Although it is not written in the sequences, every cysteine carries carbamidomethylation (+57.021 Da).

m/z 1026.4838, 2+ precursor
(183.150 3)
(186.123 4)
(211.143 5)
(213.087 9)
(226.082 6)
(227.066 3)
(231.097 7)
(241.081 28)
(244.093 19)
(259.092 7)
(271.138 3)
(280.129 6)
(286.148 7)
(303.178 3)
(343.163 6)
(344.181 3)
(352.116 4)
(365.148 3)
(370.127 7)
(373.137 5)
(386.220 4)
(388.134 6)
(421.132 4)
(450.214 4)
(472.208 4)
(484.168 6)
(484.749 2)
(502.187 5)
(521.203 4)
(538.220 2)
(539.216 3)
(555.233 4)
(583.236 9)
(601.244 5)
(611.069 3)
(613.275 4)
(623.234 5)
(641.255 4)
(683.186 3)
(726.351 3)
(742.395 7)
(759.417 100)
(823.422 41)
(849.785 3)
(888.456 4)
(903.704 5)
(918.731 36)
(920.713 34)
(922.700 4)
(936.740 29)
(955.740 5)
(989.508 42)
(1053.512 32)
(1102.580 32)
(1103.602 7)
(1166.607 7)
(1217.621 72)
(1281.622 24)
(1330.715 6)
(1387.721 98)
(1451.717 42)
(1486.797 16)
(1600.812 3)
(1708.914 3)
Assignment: EEENVGIDITEPLYM(+15.99)QR (confident, 99%)
Modified residues: oxidation on M15 | Molecular formula: C87H138N22O33S | Theoretical neutral mass: 2050.9517 Da | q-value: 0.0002 | From protein: DNA replication licensing factor MCM4 (MCM4, P33991) | Order taken from the database: G6-I7, T10-E11, Q16-R17
Interpreted peaks:
(183.150 3) = ?
(186.123 4) = ?
(211.143 5) = ?
(213.087 9) = ?
(226.082 6) = ?
(227.066 3) = ?
(231.097 7) = a2
(241.081 28) = b2-H2O
(244.093 19) = ?
(259.092 7) = b2
(271.138 3) = int NVG
(280.129 6) = ?
(286.148 7) = y2-NH3
(303.178 3) = y2
(343.163 6) = int ENV
(344.181 3) = int ITE
(352.116 4) = ?
(365.148 3) = ?
(370.127 7) = b3-H2O
(373.137 5) = int EEN
(386.220 4) = ?
(388.134 6) = b3
(421.132 4) = ?
(450.214 4) = y3
(472.208 4) = int EENV
(484.168 6) = b4-H2O
(484.749 2) = ?
(502.187 5) = b4
(521.203 4) = ?
(538.220 2) = ?
(539.216 3) = ?
(555.233 4) = ?
(583.236 9) = b5-H2O
(601.244 5) = b5
(611.069 3) = ?
(613.275 4) = y4
(623.234 5) = ?
(641.255 4) = ?
(683.186 3) = ?
(726.351 3) = y5
(742.395 7) = ?
(759.417 100) = y6-CH4SO
(823.422 41) = y6
(849.785 3) = ?
(888.456 4) = y7-CH4SO
(903.704 5) = ?
(918.731 36) = ?
(920.713 34) = ?
(922.700 4) = ?
(936.740 29) = ?
(955.740 5) = ?
(989.508 42) = y8-CH4SO
(1053.512 32) = y8
(1102.580 32) = ?
(1103.602 7) = ?
(1166.607 7) = y9
(1217.621 72) = y10-CH4SO
(1281.622 24) = y10
(1330.715 6) = ?
(1387.721 98) = y12-CH4SO
(1451.717 42) = y12
(1486.797 16) = y13-CH4SO
(1600.812 3) = ?
(1708.914 3) = ?

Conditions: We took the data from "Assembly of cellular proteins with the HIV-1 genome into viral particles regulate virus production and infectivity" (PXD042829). The specimen is from Homo sapiens. Proteolysis was carried out with trypsin. Instrument for these spectra: Q Exactive. The software merged each recognised isotope cluster into one peak at charge 1.